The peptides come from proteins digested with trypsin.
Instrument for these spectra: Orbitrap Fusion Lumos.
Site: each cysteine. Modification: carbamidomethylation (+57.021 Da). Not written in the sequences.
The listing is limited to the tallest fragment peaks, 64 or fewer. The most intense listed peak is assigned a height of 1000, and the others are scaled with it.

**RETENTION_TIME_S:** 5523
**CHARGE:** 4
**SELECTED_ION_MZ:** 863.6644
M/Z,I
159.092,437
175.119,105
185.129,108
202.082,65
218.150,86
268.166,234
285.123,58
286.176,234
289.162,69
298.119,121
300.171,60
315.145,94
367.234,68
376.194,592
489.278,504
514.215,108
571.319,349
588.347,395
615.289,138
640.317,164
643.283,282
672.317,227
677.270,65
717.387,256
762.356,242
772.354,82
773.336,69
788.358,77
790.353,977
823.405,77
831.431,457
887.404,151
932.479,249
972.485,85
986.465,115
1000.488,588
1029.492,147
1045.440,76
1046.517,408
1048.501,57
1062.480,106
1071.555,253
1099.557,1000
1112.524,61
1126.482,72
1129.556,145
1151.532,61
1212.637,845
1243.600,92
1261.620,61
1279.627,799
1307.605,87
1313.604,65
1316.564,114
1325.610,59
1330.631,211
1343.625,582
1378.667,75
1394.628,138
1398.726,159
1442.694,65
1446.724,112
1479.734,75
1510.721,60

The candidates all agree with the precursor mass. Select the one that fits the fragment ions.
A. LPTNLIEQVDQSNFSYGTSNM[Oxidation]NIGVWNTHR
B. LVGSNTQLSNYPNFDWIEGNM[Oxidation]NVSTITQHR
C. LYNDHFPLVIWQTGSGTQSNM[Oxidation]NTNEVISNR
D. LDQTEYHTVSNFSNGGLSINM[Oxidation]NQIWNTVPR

Option C.

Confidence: near certain, 99%
Ions assigned: 159.092 immonium W, 175.119 y1, 202.082 int SN, 289.162 y2, 300.171 int IW, 315.145 int WQ, 376.194 y3, 489.278 y4, 571.319 y5-NH3, 588.347 y5, 615.289 a5, 643.283 b5, 717.387 y6, 762.356 a6, 790.353 b6, 831.431 y7, 887.404 b7, 932.479 y8, 1000.488 b8, 1046.517 y9, 1071.555 a9, 1099.557 b9, 1129.556 y10-CH4SO, 1212.637 b10, 1243.600 y11-CH4SO, 1307.605 y11, 1330.631 y12-CH4SO, 1394.628 y12, 1398.726 b11